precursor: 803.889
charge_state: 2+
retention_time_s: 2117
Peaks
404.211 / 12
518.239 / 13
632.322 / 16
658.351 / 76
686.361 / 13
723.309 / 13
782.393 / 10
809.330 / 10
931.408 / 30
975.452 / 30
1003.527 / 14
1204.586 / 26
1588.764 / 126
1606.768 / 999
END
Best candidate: STEALRW[+15.9949]DLDQEK, 40%; something unlisted, 60%
Measured neutral mass: 1605.763 Da
Interpreted peaks:
1606.768,parent+
658.351,b6+
975.452,b8+
931.408,y7-H2O+
632.322,y5+
404.211,y3+

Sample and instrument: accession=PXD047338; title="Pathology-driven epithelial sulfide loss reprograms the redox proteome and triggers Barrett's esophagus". In terms of species, the sample is from Homo sapiens. Experimental condition: material: esophageal biopsy. Cleavage enzyme: trypsin. Instrument of acquisition: timsTOF Pro 2.